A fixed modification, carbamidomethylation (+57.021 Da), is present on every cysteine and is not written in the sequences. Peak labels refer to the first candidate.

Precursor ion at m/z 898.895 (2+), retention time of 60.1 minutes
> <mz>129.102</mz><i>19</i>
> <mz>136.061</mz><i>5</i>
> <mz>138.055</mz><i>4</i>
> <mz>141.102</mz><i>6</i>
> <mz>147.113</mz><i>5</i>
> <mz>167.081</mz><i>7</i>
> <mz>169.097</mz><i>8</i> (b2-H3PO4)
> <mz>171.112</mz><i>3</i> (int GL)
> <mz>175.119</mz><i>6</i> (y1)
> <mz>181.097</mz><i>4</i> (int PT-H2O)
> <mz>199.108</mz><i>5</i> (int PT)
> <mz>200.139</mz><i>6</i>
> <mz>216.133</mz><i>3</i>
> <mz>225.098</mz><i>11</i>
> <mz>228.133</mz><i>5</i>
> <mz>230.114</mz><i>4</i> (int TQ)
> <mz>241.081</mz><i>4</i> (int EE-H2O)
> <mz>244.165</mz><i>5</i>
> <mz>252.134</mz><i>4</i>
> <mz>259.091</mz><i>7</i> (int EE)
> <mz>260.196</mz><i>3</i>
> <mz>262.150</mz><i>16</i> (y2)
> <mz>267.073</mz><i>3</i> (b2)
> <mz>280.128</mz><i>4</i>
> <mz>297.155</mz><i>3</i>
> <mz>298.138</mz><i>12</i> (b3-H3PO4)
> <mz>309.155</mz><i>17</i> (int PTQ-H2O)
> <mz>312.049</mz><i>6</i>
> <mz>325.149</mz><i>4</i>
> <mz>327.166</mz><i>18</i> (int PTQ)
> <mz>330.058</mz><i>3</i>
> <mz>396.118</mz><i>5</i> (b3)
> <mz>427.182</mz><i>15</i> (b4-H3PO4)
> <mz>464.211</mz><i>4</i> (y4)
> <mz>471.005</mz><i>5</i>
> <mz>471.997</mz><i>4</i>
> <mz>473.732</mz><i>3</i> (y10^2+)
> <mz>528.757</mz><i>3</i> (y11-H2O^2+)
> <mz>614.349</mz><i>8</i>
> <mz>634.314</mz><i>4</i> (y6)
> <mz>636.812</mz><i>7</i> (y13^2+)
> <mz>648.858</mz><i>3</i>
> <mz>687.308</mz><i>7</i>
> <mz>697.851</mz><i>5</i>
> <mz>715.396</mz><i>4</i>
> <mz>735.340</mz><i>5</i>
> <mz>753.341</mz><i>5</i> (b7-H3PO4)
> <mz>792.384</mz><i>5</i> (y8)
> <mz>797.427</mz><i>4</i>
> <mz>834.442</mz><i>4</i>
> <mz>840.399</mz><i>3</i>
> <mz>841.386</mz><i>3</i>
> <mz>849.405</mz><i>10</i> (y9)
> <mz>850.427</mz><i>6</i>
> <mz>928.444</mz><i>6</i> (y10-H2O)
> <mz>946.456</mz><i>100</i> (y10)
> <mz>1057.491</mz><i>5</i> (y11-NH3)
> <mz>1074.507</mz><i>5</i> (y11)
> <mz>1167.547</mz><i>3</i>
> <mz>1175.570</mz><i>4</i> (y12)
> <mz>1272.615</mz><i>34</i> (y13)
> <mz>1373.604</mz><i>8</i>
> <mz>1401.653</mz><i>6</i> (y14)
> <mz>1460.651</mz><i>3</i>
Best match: S(ph)VEEPTQPGGTGLSDSR
Probability: 90%
Molecular formula: C69H114N21O33P
Backbone bonds with an ion: 12 of 16
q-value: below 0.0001
Protein: Kinesin light chain (EGK_05979, G7NC68)
Protein's organism: Macaca mulatta
Precursor neutral mass: 1795.775 Da

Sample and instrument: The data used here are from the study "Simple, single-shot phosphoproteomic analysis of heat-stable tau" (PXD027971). The study's record names Macaca mulatta and Rattus norvegicus. The sample: material: dorsolateral prefrontal cortex; time: 25.3 years of age; age group: aged; extract: heat-stable fraction, TiO2 phosphopeptide enrichment. Enzyme used for proteolysis: trypsin. Instrument | Q Exactive.